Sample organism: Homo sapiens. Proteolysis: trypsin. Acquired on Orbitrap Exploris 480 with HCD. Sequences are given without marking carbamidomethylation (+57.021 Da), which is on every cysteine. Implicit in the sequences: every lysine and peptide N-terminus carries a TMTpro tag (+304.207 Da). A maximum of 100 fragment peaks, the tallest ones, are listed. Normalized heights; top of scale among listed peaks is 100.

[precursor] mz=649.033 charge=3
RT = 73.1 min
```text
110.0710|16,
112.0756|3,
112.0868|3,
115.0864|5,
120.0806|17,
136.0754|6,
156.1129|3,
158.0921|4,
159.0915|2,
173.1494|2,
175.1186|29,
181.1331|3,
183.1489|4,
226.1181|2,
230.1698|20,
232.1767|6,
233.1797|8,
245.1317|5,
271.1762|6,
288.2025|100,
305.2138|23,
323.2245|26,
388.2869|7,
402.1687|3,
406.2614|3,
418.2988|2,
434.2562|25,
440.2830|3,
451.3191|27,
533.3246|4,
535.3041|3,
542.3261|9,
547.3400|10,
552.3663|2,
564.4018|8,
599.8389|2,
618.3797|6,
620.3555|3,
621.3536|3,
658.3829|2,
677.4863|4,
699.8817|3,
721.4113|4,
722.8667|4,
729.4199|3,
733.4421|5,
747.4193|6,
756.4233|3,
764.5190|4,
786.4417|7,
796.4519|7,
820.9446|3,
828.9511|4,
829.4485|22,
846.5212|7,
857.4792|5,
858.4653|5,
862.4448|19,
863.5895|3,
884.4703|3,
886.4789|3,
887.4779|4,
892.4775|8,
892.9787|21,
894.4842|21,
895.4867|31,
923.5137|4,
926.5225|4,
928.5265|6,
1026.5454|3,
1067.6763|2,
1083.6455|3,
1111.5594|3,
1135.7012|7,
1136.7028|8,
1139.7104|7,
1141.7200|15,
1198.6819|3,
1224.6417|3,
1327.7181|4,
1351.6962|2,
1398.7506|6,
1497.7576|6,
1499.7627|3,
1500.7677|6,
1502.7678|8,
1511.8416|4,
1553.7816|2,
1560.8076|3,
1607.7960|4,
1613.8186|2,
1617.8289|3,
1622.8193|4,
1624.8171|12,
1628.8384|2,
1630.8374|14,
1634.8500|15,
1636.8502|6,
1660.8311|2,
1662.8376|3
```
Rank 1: EIAQ[Deamidated]DFKTDLR [99%]
Modifications: deamidation on Q4; Chemical formula: C74[13C]14H143N17[15N]4O27; Calculated monoisotopic mass: 1944.0813 Da; Intensity explained: 40%; Backbone bonds with an ion: 8 of 10; Order not fixed by the main ion series: F6-K7, T8-D9
Assignments: 112.0868 (Imm-R-NH3), 120.0806 (Imm-F), 158.0921 (y1-NH3), 175.1186 (y1), 271.1762 (y2-NH3), 288.2025 (y2), 305.2138 (tag ion), 406.2614 (a1), 434.2562 (b1), 533.3246 (y6-H2O^2), 542.3261 (y6^2), 547.3400 (b2), 599.8389 (y7^2), 618.3797 (b3), 699.8817 (y9^2), 721.4113 (b7^2), 747.4193 (b4), 756.4233 (y10^2), 796.4519 (DFKT internal), 829.4485 (b9^2), 862.4448 (b5), 1083.6455 (y6), 1198.6819 (y7), 1327.7181 (y8), 1398.7506 (y9), 1511.8416 (y10)